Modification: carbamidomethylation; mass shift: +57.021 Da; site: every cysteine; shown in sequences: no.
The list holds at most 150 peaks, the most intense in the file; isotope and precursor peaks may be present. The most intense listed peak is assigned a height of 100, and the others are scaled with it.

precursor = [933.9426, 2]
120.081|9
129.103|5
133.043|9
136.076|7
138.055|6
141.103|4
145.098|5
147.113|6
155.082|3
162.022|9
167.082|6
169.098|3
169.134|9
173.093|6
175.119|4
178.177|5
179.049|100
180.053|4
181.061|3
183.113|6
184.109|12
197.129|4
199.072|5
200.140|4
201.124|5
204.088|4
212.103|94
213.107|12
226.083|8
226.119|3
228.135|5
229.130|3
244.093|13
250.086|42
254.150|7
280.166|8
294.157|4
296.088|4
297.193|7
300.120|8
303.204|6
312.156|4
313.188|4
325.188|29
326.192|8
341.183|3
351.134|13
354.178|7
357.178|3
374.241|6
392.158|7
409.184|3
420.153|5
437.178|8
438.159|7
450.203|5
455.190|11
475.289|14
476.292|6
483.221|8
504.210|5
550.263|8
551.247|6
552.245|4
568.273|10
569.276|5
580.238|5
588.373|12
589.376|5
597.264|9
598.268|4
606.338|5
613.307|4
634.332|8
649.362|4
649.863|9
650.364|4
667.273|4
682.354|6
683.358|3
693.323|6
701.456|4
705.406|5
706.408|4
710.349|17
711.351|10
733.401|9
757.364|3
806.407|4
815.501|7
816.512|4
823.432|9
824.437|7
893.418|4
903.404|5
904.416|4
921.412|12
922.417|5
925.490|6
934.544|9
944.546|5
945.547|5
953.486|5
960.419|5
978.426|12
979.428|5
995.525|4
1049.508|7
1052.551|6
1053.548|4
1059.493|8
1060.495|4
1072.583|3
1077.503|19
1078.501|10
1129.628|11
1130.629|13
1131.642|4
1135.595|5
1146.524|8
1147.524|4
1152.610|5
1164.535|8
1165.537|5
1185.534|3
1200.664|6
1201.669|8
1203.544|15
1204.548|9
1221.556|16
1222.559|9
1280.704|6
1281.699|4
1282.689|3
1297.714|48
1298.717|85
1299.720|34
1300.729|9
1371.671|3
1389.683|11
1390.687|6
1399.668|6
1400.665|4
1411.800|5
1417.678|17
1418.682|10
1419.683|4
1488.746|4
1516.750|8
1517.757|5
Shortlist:
1. ESTFGYVHGVSGPVVTAC, 0.99
PTMs: only the fixed ones; Theoretical neutral mass: 1865.8618 Da; Share of listed intensity explained: 34%; Bonds covered: 9 of 17; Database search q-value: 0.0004
Interpreted peaks:
| m/z | ion |
|---|---|
| 179.049 | y1 |
| 250.086 | y2 |
| 1077.503 | b10 |
| 1417.678 | b14 |
| 1221.556 | b12 |
| 1203.544 | b12-H2O |
| 351.134 | y3 |
| 978.426 | b9 |
| 921.412 | b8 |
| 1389.683 | a14 |
| 1418.682 | b14 M+1 |
| 1078.501 | b10 M+1 |
| 1222.559 | b12 M+1 |
| 133.043 | Imm-C(cam) |
| 1204.548 | b12-H2O M+1 |
| 120.081 | Imm-F |
| 300.120 | b3-H2O |
| 1164.535 | b11 |
| 1059.493 | b10-H2O |
| 1516.750 | b15 |
| 1146.524 | b11-H2O |
| 136.076 | Imm-Y |
| 254.150 | internal GPV |
| 1049.508 | a10 |
| 1390.687 | a14 M+1 |
| 1399.668 | b14-H2O |
| 922.417 | b8 M+1 |
| 199.072 | b2-H2O |
| 979.428 | b9 M+1 |
| 960.419 | b9-H2O |
| 450.203 | y4 |
| 1165.537 | b11 M+1 |
| 903.404 | b8-H2O |
| 1517.757 | b15 M+1 |
| 504.210 | b5-H2O |
| 667.273 | b6-H2O |
| 1488.746 | a15 |
| 294.157 | internal VHG |
| 1419.683 | b14 M+2 |
| 893.418 | a8 |
| 180.053 | y1 M+1 |
| 1060.495 | b10-H2O M+1 |
| 1147.524 | b11-H2O M+1 |
| 1400.665 | b14-H2O M+1 |
| 341.183 | internal VSGP |

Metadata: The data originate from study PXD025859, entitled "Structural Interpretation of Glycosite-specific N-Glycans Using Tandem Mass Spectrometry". Experimental condition: organism: Mus musculus; material: brain; treatment: hexosaminidase. Proteolytic enzyme: trypsin. Tandem mass spectra were obtained on Orbitrap Fusion Lumos by means of HCD fragmentation.